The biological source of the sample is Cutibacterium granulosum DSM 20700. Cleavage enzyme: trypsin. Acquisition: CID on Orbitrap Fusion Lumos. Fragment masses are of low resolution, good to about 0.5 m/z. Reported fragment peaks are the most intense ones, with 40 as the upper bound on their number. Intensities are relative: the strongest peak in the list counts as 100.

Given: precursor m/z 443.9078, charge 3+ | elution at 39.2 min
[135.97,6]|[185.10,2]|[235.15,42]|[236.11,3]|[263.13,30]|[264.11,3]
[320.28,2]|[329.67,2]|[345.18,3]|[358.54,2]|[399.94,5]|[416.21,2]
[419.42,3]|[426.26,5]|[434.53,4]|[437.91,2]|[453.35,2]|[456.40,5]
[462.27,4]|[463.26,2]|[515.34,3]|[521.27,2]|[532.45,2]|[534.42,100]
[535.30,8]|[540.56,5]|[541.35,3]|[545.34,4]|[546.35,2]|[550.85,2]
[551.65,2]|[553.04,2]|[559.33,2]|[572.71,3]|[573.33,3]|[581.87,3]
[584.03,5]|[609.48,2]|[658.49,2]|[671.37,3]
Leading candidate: YVGVLPQFGGHR
Confidence: confident, 99%
Modified residues: none | Matched intensity: 69% | Backbone bonds with an ion: 6 of 11 | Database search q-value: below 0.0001 | Protein match: maltose alpha-D-glucosyltransferase (H641_01843, U1GIR2) | Measured neutral mass: 1328.702 Da
Interpreted peaks: 426.26 is y4 | 573.33 is y5 | 399.94 is y7++ | 456.40 is y8++ | 534.42 is y10++ | 584.03 is y11++ | 263.13 is b2 | 419.42 is b4 | 532.45 is b5 | 235.15 is a2